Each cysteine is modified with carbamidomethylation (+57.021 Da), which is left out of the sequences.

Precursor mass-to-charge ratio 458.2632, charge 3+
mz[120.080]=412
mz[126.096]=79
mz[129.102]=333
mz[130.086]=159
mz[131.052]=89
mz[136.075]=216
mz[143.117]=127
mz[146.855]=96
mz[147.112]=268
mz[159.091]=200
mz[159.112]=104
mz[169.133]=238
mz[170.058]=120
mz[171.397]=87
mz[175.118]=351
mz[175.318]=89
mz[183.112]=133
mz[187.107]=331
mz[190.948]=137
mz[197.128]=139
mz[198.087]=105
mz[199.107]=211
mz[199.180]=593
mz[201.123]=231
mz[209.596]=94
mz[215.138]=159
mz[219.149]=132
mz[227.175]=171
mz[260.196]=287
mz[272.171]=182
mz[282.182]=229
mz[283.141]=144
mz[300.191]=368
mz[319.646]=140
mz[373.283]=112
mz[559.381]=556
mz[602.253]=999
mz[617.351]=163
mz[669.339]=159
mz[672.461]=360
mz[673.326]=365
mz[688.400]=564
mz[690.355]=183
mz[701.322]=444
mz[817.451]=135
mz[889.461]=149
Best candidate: ERDSNVLSVIIK
Confidence: confident, 99%
Calculated mass: 1371.7722 Da | Mass error: -3.2 ppm | Explained intensity: 41% | Bond coverage: 6 of 11 | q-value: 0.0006 | Organism: Homo sapiens | Precursor neutral mass: 1371.768 Da
Ion assignments: {"129.102": "y1-18", "130.086": "y1-17", "147.112": "y1", "260.196": "y2", "282.182": "internal VLS-18", "300.191": "internal VLS", "373.283": "y3", "559.381": "y5", "602.253": "b5", "672.461": "y6", "673.326": "a6", "701.322": "b6"}

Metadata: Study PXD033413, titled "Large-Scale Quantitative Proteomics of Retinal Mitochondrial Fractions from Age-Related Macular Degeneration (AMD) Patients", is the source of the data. Origin (species): Homo sapiens. Sample conditions: material: retinal pigment epithelium, organelle-enriched fraction; clinical group: no AMD (Minnesota Grading System stage 1). Protease for the digest: trypsin. Instrument used: Orbitrap Fusion Lumos.